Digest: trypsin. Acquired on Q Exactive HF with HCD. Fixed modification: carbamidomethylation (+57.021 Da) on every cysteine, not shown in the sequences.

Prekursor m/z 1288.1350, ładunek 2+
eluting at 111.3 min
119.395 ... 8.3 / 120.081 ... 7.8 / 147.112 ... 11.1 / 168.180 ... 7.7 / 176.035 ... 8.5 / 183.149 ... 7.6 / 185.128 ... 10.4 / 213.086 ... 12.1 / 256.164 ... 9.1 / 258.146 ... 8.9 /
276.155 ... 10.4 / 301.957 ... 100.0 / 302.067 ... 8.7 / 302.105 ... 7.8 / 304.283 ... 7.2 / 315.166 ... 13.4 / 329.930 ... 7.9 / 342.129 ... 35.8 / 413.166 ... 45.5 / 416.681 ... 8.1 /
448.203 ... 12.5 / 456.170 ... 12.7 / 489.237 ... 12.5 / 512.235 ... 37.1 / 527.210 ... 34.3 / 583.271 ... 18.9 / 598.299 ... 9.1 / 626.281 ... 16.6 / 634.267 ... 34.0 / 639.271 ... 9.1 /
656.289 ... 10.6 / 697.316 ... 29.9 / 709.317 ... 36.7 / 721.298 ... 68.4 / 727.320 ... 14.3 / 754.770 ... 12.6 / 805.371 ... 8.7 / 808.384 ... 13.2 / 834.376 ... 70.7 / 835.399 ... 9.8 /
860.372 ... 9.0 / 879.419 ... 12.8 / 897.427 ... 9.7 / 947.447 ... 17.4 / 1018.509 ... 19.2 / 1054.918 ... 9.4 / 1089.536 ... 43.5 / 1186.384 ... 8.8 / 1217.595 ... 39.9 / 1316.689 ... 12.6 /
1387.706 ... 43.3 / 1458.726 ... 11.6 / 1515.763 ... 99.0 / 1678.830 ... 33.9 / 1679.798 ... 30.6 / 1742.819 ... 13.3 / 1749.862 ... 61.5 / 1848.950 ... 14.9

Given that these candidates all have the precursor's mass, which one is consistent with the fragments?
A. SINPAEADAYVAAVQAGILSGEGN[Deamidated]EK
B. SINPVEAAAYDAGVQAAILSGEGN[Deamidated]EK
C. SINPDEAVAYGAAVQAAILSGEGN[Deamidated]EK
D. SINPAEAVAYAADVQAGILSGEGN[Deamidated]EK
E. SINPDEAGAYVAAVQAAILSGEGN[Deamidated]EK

Option C, SINPDEAVAYGAAVQAAILSGEGN[Deamidated]EK. For the b and y ions, the match counts are 7 for A, 12 for B, 19 for C, 8 for D and 16 for E.

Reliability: secure
Interpreted peaks: y1 = 147.112, y2 = 276.155, y4 = 448.203, y6 = 634.267, y7 = 721.298, y8 = 834.376, y10 = 1018.509, y11 = 1089.536, y12 = 1217.595, y14 = 1387.706, y15 = 1458.726, y16 = 1515.763, y17 = 1678.830, y18 = 1749.862, y19 = 1848.950, b3 = 315.166, b6 = 656.289, b7 = 727.320, b9 = 897.427, y2-H2O = 258.146, b6-NH3 = 639.271, b7-H2O = 709.317, b8-H2O = 808.384, b9-H2O = 879.419, internal AI = 185.128, internal PD = 213.086, internal AAI = 256.164, internal PDE = 342.129, internal PDEA = 413.166, internal NPDE = 456.170, internal PDEAV = 512.235, internal PDEAVA = 583.271